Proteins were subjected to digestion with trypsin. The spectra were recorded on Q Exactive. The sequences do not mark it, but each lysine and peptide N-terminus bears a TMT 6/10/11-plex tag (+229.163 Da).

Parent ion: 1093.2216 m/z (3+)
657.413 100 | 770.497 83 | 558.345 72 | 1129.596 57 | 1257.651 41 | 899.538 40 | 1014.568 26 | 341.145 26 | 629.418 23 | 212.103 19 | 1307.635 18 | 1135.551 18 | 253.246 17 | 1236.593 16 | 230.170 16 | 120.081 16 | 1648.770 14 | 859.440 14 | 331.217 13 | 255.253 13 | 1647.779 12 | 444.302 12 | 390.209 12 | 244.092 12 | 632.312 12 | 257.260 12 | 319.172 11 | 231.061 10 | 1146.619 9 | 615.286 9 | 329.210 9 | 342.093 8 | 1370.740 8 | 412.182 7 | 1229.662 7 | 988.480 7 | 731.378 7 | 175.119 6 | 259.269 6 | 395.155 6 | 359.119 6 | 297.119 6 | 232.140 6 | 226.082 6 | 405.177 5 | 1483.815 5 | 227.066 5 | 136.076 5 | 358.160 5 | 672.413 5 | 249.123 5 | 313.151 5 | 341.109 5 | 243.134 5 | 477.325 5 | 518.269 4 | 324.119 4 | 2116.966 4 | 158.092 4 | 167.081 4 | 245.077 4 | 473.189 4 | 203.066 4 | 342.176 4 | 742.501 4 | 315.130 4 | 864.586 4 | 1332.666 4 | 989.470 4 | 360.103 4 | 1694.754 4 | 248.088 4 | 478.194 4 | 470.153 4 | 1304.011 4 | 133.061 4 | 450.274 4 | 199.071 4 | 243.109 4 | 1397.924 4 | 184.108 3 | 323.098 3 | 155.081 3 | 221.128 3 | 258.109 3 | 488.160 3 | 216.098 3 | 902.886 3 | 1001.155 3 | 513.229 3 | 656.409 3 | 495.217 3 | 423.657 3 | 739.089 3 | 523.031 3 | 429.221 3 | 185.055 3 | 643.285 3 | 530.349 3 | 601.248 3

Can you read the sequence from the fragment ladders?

In neutral form, the 3+ precursor at m/z 1093.2216 has a mass of 3276.643 Da.

The y ladder begins at 19.018 (water plus a proton) and is read from the C-terminus:
y1 175.119: +156.101 = R
y2 232.140: +57.021 = G
y3 319.172: +87.032 = S
y4 390.209: +71.037 = A
y5 518.269: +128.060 = Q
y6 632.312: +114.043 = N
y7 731.378: +99.066 = V
y8 859.440: +128.062 = Q
y9 988.480: +129.040 = E
y10 1135.551: +147.071 = F
y11 1236.593: +101.042 = T
y12 1307.635: +71.042 = A
y(n) 1647.779: +340.144 = unidentified residues
From the end of the y ladder to the whole peptide (MH+): 1629.87 = unidentified residues

Reading from the N-terminal end, the b series starts at a proton (1.007):
b1 331.217: +330.210 = T with the terminal +229.16
b2 444.302: +113.085 = L/I
b3 558.345: +114.043 = N
b4 657.413: +99.068 = V
b5 770.497: +113.084 = L/I
b6 899.538: +129.041 = E
b7 1014.568: +115.030 = D
b8 1129.596: +115.028 = D
b9 1257.651: +128.055 = Q
b10 1370.740: +113.089 = L/I
b11 1483.815: +113.075 = L/I

Across the two ladders, b 1483.815 to the complement of y 1647.779: 147.06 = F

Result: TLNVLEDDQLLF[gap 340.144]ATFEQVNQASGR, incomplete where a mass is shown. Read L as L or I.

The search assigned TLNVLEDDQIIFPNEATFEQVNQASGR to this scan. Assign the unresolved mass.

340.144: PNE, 340.138 by calculation
Its calculated mass is 3276.647 Da, and the precursor gives 3276.643.

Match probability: 0.99
Explained peaks:
120.081 immonium F
158.092 y1-17
175.119 y1
184.108 internal PN-28
203.066 internal DD-28
212.103 internal PN
216.098 internal ASG
221.128 internal TF-28
227.066 internal ED-18
230.170 cleaved tag
231.061 internal DD
232.140 y2
243.109 internal NQ
243.134 internal LE
244.092 internal DQ
245.077 internal ED
249.123 internal TF
258.109 internal EQ
297.119 internal NEA-18
315.130 internal NEA
319.172 y3
331.217 b1
341.145 internal PNE
342.093 internal EDD-18
342.176 internal QVN
358.160 internal LED
359.119 internal DDQ
360.103 internal EDD
390.209 y4
405.177 internal FEQ
412.182 internal PNEA
444.302 b2
473.189 internal LEDD
488.160 internal EDDQ
513.229 internal PNEAT
518.269 y5
530.349 a3
558.345 b3
615.286 y6-17
629.418 a4
632.312 y6
657.413 b4
731.378 y7
742.501 a5
770.497 b5
859.440 y8
899.538 b6
988.480 y9
1014.568 b7
1129.596 b8
1135.551 y10
1229.662 a9
1236.593 y11
1257.651 b9
1307.635 y12
1370.740 b10
1483.815 b11
1647.779 y15
1648.770 y15 M+1